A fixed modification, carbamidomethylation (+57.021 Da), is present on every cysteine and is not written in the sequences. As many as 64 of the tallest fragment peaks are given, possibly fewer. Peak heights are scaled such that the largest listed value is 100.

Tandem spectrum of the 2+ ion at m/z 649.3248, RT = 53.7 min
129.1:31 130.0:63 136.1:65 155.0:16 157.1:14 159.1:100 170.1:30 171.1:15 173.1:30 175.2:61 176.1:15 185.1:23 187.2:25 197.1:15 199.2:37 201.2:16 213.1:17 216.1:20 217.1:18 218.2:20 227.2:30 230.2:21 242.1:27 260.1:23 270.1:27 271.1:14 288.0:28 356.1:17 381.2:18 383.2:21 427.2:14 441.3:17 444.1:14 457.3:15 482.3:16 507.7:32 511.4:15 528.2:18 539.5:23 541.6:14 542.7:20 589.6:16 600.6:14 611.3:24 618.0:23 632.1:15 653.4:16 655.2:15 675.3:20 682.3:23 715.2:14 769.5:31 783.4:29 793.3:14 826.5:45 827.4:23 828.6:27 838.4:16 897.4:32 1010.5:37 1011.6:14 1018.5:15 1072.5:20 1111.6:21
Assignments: y1-H2O at 129.1, imm(Y) at 136.1, y2-NH3 at 201.2, y2 at 218.2, a2 at 260.1, b2-H2O at 270.1, b2 at 288.0, y3 at 381.2, b3-H2O at 383.2, y5 at 611.3, y6 at 682.3, y7 at 783.4, y8 at 897.4, y9 at 1010.5, y9+i at 1011.6, y10 at 1111.6
Suggested sequence: WTLNTATEYAK
How sure: firm
Molecular formula: C59H88N14O19; Matched intensity: 28%; Order not fixed by the main ion series: T7-E8, A10-K11

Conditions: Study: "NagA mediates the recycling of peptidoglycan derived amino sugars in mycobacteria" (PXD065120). Organism of origin: Mycolicibacterium smegmatis. The sample: material: whole cells; medium: Middlebrook 7H9; time: mid-exponential phase (OD600 0.8); genotype: nagA deletion mutant. The digest was prepared with trypsin. Spectra were acquired on Orbitrap Fusion. Fragment tolerance: 0.5 m/z.